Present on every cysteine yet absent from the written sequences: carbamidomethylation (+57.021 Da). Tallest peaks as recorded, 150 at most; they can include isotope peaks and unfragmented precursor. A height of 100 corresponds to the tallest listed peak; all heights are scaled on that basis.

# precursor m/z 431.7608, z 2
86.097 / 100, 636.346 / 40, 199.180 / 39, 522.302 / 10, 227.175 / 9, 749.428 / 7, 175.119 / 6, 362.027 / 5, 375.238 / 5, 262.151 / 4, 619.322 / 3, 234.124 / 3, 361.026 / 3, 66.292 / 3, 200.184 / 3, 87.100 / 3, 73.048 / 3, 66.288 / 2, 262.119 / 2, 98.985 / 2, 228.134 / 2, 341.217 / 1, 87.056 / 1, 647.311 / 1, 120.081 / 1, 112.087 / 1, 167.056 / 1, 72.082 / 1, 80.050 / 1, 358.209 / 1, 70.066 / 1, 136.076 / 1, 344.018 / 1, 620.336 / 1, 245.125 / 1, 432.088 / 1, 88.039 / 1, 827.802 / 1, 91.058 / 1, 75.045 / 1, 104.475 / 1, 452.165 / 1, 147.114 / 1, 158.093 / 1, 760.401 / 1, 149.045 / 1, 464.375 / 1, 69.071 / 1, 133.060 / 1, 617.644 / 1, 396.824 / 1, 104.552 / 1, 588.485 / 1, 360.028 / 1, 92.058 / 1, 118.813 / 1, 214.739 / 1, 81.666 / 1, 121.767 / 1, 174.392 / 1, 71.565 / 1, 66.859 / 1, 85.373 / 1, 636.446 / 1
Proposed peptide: LLNFLSR, probability 0.99
Modified residues: none | Molecular formula: C40H67N11O10 | Calculated mass: 861.5072 Da | Error: -0.2 ppm | Explained intensity: 87% | Protein match: Small ribosomal subunit protein uS4 (rps4p, A0A060HHK3) | Organism: Nitrososphaera viennensis
Ion assignments: 175.119: y(1) +R | 262.151: y(2) +S | 375.238: y(3) +L | 522.302: y(4) +F | 636.346: y(5) +N | 749.428: y(6) +L | 227.175: b(2) +LL | 341.217: b(3) +N | 158.093: y(1)-NH3 | 245.125: y(2)-NH3 | 358.209: y(3)-NH3 | 619.322: y(5)-NH3 | 199.180: a(2) | 228.134: LN internal | 234.124: NF-CO internal | 262.119: NF internal | 86.097: imm(L/I) | 87.056: imm(N) | 112.087: imm(R-NH3) | 120.081: imm(F) | 87.100: imm(L/I) isotope | 200.184: a(2) isotope

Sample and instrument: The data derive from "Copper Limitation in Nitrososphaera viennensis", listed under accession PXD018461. Biological source: Nitrososphaera viennensis EN76. Experimental condition: strain: EN76; material: cells; treatment: copper limitation (TETA chelator); time: 13 days; extract: TRIzol protein extract. Cleaved with trypsin. The spectra were recorded on Q Exactive Plus. Processing: isotope clusters collapsed and converted to charge 1; other peaks left as measured.